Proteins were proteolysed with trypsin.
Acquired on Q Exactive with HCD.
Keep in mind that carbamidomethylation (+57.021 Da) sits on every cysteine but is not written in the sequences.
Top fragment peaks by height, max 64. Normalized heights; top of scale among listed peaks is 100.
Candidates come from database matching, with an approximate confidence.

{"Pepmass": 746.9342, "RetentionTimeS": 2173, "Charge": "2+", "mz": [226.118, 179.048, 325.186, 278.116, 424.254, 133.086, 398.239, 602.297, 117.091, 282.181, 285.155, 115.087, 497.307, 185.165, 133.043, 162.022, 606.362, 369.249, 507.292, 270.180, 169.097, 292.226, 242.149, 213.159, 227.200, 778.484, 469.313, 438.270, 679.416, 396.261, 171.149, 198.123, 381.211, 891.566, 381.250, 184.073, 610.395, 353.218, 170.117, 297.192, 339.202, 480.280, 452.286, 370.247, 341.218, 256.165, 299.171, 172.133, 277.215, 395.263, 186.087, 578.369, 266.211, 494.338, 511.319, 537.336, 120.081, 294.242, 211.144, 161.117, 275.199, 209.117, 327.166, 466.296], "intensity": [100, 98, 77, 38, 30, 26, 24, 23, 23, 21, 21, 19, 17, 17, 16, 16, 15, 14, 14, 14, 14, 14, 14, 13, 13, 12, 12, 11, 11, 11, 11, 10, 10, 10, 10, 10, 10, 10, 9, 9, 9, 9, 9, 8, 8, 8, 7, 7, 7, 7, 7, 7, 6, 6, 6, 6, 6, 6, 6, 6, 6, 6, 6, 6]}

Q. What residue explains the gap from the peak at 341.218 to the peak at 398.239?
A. Subtraction gives 57.021, which matches the residue mass of glycine (G) (57.021).

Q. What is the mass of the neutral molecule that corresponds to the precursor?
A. Neutral mass: 1491.854 Da; formula: (m/z − 1.00728) × 2.

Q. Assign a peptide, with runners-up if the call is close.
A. VLQGVLPALPQVVC
Probability correct: 99%
Alternatives: -

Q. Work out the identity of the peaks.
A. y1 = 179.048; y2 = 278.116; y5 = 602.297; b2 = 213.159; b3 = 341.218; b4 = 398.239; b5 = 497.307; b6 = 610.395; b8 = 778.484; b9 = 891.566; b4-17 = 381.211; b5-17 = 480.280; a2 = 185.165; a4 = 370.247; a5 = 469.313; int. GVL = 270.180; int. LPA = 282.181; int. QGV = 285.155; int. LQG = 299.171; int. PQV = 325.186; int. LPQ = 339.202; int. VLPA = 381.250; int. LPAL = 395.263; int. PQVV = 424.254; int. LPQV = 438.270; int. PALPQ = 507.292; int. PALPQV = 606.362; Imm-C(cam) = 133.043